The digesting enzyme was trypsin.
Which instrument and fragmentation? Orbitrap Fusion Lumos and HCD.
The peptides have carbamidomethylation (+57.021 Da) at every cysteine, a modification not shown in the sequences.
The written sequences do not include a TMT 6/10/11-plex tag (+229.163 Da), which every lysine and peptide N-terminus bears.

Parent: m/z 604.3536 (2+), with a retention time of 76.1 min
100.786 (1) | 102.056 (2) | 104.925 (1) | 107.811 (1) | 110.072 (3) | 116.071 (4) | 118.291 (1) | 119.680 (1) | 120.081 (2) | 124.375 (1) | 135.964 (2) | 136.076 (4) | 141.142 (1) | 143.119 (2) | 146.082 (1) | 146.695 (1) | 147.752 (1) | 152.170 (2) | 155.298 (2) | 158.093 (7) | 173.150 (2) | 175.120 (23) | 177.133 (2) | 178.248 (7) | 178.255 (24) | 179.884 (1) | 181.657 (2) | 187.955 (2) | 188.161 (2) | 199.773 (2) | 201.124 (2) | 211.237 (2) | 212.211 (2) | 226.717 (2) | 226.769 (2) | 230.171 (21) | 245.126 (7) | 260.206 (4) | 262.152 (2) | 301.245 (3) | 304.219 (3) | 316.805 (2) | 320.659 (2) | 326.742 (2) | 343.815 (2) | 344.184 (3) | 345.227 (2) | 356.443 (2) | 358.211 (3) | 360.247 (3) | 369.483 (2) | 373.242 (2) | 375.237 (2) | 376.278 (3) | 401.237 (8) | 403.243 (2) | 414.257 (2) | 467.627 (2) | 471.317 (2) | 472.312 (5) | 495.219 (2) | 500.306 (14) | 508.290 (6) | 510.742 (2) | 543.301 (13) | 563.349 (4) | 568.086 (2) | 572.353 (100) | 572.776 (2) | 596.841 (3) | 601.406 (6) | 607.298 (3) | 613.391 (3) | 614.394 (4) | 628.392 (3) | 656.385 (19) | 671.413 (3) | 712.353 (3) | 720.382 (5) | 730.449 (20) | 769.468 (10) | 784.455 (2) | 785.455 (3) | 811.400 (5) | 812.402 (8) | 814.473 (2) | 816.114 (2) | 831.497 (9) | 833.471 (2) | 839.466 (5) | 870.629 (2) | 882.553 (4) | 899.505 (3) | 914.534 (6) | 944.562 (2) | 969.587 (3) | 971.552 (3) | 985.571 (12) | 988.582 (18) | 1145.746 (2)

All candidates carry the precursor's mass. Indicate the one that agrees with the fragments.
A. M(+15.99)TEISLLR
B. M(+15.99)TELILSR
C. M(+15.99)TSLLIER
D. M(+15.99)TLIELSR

Option: B; peptide: M(+15.99)TELILSR. b and y ions that find a matching peak: 6 for A, 9 for B, 3 for C and 6 for D.

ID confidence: 99%
Marked peaks:
102.056	imm(E)
158.093	y1-NH3
175.120	y1
230.171	tag ion
245.126	y2-NH3
262.152	y2
358.211	y3-NH3
375.237	y3
414.257	b2-CH4SO
543.301	b3-CH4SO
572.353	precursor-CH4SO++
601.406	y5
607.298	b3
656.385	b4-CH4SO
720.382	b4
730.449	y6
769.468	b5-CH4SO
814.473	y7-NH3
831.497	y7
833.471	b5
882.553	b6-CH4SO
969.587	b7-CH4SO